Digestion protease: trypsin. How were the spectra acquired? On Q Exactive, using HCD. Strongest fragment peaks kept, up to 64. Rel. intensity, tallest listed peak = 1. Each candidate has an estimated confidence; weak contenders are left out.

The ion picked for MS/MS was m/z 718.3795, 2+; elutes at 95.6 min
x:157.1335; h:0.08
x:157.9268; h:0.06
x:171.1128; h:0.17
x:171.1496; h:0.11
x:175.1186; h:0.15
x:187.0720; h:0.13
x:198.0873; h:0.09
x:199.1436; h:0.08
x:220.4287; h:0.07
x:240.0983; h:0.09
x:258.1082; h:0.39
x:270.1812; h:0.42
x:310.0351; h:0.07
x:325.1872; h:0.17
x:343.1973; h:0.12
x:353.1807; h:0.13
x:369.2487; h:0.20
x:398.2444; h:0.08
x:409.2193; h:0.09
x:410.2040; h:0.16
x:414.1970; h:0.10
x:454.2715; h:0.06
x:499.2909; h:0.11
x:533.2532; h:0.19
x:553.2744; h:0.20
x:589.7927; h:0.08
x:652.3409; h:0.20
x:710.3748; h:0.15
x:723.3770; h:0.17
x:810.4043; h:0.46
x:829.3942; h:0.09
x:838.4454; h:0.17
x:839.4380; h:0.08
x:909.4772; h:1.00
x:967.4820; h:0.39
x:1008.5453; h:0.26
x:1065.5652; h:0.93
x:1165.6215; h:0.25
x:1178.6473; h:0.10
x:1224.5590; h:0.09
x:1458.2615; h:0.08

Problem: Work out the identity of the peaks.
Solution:
175.1186: y(1)
553.2744: y(5)
652.3409: y(6)
723.3770: y(7)
810.4043: y(8)
909.4772: y(9)
1008.5453: y(10)
1065.5652: y(11)
1178.6473: y(12)
187.0720: b(2)
258.1082: b(3)
240.0983: b(3)-H2O
353.1807: b(4)-H2O
410.2040: b(5)-H2O
171.1496: int. VV-CO
199.1436: int. VV
343.1973: int. GVVS

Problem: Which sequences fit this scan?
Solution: EGAIGVVSAVGTGYR (firm)
Further peaks fit a co-eluting peptide: GIVVVEQSTIAYR (2+), giving b(2) 171.1128, b(3) 270.1812, b(4) 369.2487, y(3) 409.2193, y(7) 838.4454, y(8) 967.4820, y(10) 1165.6215